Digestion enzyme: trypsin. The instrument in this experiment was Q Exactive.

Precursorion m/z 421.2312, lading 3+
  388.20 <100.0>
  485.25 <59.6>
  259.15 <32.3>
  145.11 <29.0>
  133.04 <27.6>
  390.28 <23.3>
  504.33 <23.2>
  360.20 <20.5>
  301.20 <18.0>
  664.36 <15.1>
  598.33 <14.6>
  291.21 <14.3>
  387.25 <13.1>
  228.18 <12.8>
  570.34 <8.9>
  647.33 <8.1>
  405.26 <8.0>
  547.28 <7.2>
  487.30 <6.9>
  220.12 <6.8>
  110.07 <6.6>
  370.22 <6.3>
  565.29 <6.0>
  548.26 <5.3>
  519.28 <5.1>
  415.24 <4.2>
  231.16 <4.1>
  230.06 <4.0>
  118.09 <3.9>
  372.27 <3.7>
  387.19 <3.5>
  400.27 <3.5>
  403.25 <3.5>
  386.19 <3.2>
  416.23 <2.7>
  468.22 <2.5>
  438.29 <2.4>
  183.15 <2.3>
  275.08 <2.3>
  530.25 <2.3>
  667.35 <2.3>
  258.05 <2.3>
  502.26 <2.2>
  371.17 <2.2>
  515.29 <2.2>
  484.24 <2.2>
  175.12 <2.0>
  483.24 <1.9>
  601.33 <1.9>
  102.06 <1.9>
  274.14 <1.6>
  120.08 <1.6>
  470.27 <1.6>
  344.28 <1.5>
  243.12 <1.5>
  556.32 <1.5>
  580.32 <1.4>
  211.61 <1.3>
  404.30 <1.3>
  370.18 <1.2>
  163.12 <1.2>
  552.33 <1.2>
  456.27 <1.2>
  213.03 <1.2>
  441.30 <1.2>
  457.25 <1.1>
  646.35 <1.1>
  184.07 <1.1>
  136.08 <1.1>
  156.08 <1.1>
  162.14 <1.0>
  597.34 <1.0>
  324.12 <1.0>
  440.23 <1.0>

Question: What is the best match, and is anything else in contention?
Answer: {"[+144.1021]-NEPLC[+57.0215]NK[+144.1021]V": 0.99}

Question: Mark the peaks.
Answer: 388.20 [b2]; 485.25 [b3]; 259.15 [b1]; 145.11 [whole tag]; 133.04 [Imm-C(cam)]; 390.28 [y2]; 504.33 [y3]; 360.20 [a2]; 664.36 [y4]; 598.33 [b4]; 387.25 [internal NK[+144.1021]]; 570.34 [a4]; 647.33 [y4-NH3]; 547.28 [internal C[+57.0215]NK[+144.1021]]; 487.30 [y3-NH3]; 231.16 [a1]; 118.09 [y1]; 372.27 [y2-H2O]; 468.22 [b3-NH3]; 275.08 [internal C[+57.0215]N]; 371.17 [b2-NH3]; 102.06 [Imm-E]; 580.32 [b4-H2O]; 370.18 [b2-H2O]; 457.25 [a3]; 646.35 [y4-H2O]

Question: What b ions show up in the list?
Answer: b1, b2, b3 and b4.

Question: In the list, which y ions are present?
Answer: y1, y2, y3 and y4.